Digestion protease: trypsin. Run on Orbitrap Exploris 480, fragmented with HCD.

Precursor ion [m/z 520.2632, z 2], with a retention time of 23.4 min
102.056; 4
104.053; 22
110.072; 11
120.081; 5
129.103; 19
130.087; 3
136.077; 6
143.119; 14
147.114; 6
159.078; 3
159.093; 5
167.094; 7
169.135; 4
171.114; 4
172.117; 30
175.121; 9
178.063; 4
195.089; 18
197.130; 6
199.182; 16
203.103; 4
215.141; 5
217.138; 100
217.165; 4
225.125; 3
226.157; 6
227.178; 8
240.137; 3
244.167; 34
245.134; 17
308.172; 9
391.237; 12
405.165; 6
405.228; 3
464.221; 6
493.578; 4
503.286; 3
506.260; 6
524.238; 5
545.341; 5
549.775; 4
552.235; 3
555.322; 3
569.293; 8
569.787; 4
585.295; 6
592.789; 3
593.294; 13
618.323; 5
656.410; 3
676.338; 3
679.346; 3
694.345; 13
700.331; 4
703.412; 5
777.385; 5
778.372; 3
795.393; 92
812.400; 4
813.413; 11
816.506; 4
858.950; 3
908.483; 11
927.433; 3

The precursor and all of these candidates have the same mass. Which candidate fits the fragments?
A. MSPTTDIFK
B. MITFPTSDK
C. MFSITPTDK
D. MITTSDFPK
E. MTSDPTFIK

D = MITTSDFPK.

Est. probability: 0.99
Interpreted peaks: 104.053 immonium M | 120.081 immonium F | 129.103 y1-H2O+ | 130.087 y1-NH3+ | 147.114 y1+ | 197.130 int IT-H2O | 203.103 int TT | 215.141 int IT | 217.138 a2+ | 226.157 y2-H2O+ | 244.167 y2+ | 245.134 b2+ | 391.237 y3+ | 405.165 int TTSD | 506.260 y4+ | 593.294 y5+ | 676.338 y6-H2O+ | 694.345 y6+ | 777.385 y7-H2O+ | 778.372 y7-NH3+ | 795.393 y7+ | 908.483 y8+